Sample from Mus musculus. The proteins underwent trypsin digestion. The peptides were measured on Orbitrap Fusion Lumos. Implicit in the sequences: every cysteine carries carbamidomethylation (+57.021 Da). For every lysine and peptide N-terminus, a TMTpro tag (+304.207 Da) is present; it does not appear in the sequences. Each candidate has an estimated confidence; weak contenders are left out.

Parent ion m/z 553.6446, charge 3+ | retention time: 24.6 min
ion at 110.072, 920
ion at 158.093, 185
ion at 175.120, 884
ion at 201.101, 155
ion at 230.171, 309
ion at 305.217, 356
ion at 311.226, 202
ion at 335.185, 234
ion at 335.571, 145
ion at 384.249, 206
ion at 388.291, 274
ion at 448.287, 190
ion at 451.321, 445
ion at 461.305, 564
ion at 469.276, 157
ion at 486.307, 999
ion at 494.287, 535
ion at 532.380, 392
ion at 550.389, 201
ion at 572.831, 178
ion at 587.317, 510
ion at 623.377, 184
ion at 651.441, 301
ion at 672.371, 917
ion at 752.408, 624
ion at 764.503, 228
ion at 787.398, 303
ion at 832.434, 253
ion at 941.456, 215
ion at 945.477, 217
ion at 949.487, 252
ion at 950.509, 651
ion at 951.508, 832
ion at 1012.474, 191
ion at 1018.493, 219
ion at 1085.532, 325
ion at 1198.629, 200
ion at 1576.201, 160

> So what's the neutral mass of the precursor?
Applying (m/z − 1.00728) × 3 yields 1657.912 Da.

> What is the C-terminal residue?
Arginine, i.e. R.

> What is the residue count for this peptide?
The peptide is 13 residues long.

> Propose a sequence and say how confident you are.
RLGSGPDGEPTIR
ID confidence: 99%
Other candidates: -

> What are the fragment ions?
175.120 → y1
486.307 → y4
672.371 → y6
787.398 → y7
1085.532 → y11
1198.629 → y12
494.287 → b7++
587.317 → b9++
158.093 → y1-NH3
469.276 → y4-NH3
305.217 → intact tag